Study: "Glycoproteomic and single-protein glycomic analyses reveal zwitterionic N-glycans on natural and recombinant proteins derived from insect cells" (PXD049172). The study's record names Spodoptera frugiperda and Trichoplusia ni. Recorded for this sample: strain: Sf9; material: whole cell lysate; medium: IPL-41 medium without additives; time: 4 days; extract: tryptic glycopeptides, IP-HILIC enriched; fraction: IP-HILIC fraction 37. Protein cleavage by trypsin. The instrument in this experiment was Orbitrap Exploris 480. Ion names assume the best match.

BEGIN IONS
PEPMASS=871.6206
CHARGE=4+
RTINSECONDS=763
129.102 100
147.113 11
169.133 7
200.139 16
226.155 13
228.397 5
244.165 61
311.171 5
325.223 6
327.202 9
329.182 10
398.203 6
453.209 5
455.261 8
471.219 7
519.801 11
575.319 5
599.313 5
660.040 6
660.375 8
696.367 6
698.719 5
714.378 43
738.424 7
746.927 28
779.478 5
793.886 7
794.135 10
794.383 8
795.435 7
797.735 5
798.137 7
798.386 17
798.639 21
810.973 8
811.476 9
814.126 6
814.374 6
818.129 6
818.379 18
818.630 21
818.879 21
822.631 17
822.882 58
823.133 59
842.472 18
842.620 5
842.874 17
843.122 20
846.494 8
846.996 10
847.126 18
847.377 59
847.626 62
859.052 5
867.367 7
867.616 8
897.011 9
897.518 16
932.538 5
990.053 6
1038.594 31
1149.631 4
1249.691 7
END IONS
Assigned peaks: 147.11 = y1 +K; 244.17 = y2 +P; 714.38 = y7; 842.47 = y8 +K; 1038.59 = y10 +PV; 519.80 = y10++; 746.93 = y14++; 810.97 = y15++ +K; 846.49 = y16++ +A; 897.01 = y17++ +T; 932.54 = y18++ +A; 660.04 = y19+++ +N; 200.14 = b2 +KA; 329.18 = b3 +E; 129.10 = y1-H2O; 226.16 = y2-H2O; 327.20 = y3-H2O; 599.31 = y6-H2O; 696.37 = y7-H2O; 1149.63 = y11-NH3; 575.32 = y11-NH3++; 311.17 = b3-H2O; 398.20 = b4-H3PO4; 847.13 = parent-H3PO4++++; 867.37 = parent-NH3++++; 325.22 = internal-PVK; 455.26 = internal-PTKQ; 471.22 = internal-PSNAT; 660.38 = y19+++ iso1; 811.48 = y15++ iso1; 847.00 = y16++ iso1; 847.38 = parent-H3PO4++++ iso1; 847.63 = parent-H3PO4++++ iso2; 867.62 = parent-NH3++++ iso1; 897.52 = y17++ iso1
Candidate sequences:
  KAES[+79.9663]S[+79.9663]DDS[+79.9663]DSEDNATAKPTKQPVKPSNATPK (25%)
  KAES[+79.9663]S[+79.9663]DDSDS[+79.9663]EDNATAKPTKQPVKPSNATPK (25%)
  KAES[+79.9663]SDDS[+79.9663]DS[+79.9663]EDNATAKPTKQPVKPSNATPK (20%)
  KAESS[+79.9663]DDS[+79.9663]DS[+79.9663]EDNATAKPTKQPVKPSNATPK (15%)
From protein: Nucleolar protein dao-5 isoform X1 (LOC118281650, A0A9R0DKC0) | Residues: 123-153 | Organism: Spodoptera frugiperda | Measured neutral mass: 3482.453 Da